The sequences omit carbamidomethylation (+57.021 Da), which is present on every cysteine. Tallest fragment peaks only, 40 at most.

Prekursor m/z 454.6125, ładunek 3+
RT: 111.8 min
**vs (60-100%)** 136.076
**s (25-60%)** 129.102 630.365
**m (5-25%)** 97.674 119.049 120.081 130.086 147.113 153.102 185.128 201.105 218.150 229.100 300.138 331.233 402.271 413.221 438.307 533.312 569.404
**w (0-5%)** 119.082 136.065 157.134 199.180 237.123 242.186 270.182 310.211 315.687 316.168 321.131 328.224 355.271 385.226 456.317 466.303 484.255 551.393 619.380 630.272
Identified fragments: 147.113 -> y1+, 218.150 -> y2+, 331.233 -> y3+, 402.271 -> y4+, 533.312 -> y5+, 630.365 -> y6+, 315.687 -> y6++, 242.186 -> b2+, 355.271 -> b3+, 569.404 -> b5+, 129.102 -> y1-H2O+, 130.086 -> y1-NH3+, 551.393 -> b5-H2O+, 157.134 -> int AL-CO, 185.128 -> int AL, 201.105 -> int PM-CO, 229.100 -> int PM, 300.138 -> int PMA, 310.211 -> int LLT-H2O, 316.168 -> int MAL, 328.224 -> int LLT, 413.221 -> int PMAL, 456.317 -> int KLLT, 136.076 -> imm. Y
Candidate: LKLLTYPMALAK
Estimated confidence: 0.98
Theoretical neutral mass: 1360.8152 Da
Explained intensity: 82%
Cleavages seen: 9 of 11
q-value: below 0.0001
Organism: Leishmania tarentolae
Residues whose order the peaks leave open: L1-K2, L4-T5

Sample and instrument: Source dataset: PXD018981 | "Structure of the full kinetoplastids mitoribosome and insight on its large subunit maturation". Species listed for the study: Leishmania tarentolae and Trypanosoma cruzi cruzi. For digestion, trypsin was used. Acquisition details: instrument Q Exactive, fragmentation HCD.